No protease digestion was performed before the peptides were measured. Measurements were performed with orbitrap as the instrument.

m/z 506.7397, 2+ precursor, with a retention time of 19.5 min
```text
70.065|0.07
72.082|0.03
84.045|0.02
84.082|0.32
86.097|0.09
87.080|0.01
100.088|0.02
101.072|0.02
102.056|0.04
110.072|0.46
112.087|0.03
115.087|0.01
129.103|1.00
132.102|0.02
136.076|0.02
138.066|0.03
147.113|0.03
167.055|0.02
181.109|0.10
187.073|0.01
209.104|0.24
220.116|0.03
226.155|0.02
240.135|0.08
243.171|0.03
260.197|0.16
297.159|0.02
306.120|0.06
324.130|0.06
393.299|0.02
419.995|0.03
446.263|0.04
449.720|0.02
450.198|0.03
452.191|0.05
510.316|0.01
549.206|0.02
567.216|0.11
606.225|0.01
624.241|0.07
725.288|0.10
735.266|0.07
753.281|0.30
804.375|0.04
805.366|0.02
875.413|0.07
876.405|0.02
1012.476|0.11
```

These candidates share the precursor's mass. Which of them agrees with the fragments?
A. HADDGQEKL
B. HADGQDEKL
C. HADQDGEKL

Final answer: C, HADQDGEKL.

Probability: 99%
Peak identities:
84.05	Imm-E-H2O
84.08	Imm-K-NH3
86.10	Imm-L/I
101.07	Imm-Q
102.06	Imm-E
110.07	Imm-H
132.10	y1+
181.11	a2+
187.07	AD internal
209.10	b2+
243.17	y2-NH3+
260.20	y2+
306.12	b3-H2O+
324.13	b3+
446.26	y4+
452.19	b4+
549.21	b5-H2O+
567.22	b5+
606.23	b6-H2O+
624.24	b6+
725.29	a7+
735.27	b7-H2O+
753.28	b7+
804.38	y7+
875.41	y8+
1012.48	precursor+